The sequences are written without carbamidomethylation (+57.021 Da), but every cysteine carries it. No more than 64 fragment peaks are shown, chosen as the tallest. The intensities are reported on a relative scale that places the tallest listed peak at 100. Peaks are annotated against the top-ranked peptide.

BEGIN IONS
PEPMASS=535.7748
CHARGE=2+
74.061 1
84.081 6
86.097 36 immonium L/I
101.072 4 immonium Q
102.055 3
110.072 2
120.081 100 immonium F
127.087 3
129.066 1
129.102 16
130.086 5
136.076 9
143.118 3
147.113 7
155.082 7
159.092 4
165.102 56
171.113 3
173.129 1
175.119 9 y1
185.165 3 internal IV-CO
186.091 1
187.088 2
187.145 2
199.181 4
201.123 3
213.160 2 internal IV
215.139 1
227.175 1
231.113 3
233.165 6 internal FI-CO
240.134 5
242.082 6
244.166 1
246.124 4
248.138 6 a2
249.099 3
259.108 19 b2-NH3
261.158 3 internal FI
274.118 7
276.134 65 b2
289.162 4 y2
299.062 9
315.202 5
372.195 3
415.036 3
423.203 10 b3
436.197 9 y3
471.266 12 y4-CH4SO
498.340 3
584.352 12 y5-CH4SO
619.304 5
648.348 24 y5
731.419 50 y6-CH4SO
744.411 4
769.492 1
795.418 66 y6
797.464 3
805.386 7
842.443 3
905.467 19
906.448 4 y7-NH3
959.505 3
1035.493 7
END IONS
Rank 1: FQFIVM(ox)NR 0.99
Elemental formula: C49H75N13O12S | Monoisotopic mass: 1069.5379 Da | Mass error: -2.6 ppm | Explained intensity: 64% | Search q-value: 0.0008 | Residues the ladder does not order: F1-Q2, I4-V5

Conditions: Sample organism: Arabidopsis thaliana. Conditions of this sample: strain: Col-0; material: root; treatment: biotin 150 µM, 1 h; extract: streptavidin pull-down of biotinylated proteins. Protein cleavage by trypsin. Spectra were acquired on Q Exactive HF. Processing: isotope clusters collapsed and converted to charge 1; other peaks left as measured.